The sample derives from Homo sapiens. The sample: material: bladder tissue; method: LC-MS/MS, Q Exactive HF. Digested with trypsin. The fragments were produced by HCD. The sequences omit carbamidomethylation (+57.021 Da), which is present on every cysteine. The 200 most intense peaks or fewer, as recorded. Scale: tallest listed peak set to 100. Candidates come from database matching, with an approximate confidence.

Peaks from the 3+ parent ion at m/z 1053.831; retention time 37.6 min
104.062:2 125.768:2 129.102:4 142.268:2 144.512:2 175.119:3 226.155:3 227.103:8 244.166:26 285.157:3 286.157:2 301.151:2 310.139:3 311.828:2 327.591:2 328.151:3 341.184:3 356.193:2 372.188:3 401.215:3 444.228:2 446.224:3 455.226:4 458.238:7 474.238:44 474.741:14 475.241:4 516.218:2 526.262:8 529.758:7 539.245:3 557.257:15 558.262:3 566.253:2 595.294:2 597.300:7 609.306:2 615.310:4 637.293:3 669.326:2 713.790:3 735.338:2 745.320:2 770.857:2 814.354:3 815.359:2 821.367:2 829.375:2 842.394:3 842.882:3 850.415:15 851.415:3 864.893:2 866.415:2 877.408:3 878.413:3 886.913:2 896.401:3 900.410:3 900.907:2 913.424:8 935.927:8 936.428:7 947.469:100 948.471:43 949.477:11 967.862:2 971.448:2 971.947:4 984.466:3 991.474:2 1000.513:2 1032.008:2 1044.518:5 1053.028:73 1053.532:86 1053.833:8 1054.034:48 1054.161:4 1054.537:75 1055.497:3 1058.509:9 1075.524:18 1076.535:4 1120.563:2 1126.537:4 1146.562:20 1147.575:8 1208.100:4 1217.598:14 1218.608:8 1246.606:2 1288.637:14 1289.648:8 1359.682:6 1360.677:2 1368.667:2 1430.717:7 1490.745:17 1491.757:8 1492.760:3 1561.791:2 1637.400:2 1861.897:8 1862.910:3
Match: GMPETTQPDKQCGQVAAAAAAQPPASHGPER selected as M+1
Conf.: fairly high, 90%
Alternatives: none in contention
Mods: only the fixed ones; Backbone bonds with an ion: 15 of 30; Protein match: BAG family molecular chaperone regulator 3 (BAG3, O95817); Residues: 140-170; Measured neutral mass: 3158.471 Da (M+1 peak)
Peaks accounted for: 175.119 [y1], 401.215 [y3], 458.238 [y4], 595.294 [y5], 850.415 [y8], 947.469 [y9], 474.238 [y9²⁺], 1075.524 [y10], 1146.562 [y11], 1217.598 [y12], 609.306 [y12²⁺], 1288.637 [y13], 1359.682 [y14], 1430.717 [y15], 516.218 [b5], 745.320 [b7], 829.375 [b15²⁺], 864.893 [b16²⁺], 900.410 [b17²⁺], 935.927 [b18²⁺], 971.448 [b19²⁺], 286.157 [y2-H2O], 1058.509 [y10-NH3], 529.758 [y10-NH3²⁺], 227.103 [internal-PE], 285.157 [internal-GQV], 310.139 [internal-PET-H2O], 328.151 [internal-PET], 341.184 [internal-PDK], 356.193 [internal-GQVA], 372.188 [internal-DKQ], 557.257 [internal-PETTQ], 474.741 [y9²⁺ 13C], 475.241 [y9²⁺ 13C2], 558.262 [internal-PETTQ 13C], 851.415 [y8 13C], 900.907 [b17²⁺ 13C], 936.428 [b18²⁺ 13C], 948.471 [y9 13C], 949.477 [y9 13C2], 971.947 [b19²⁺ 13C], 1076.535 [y10 13C], 1218.608 [y12 13C], 1289.648 [y13 13C], 1360.677 [y14 13C]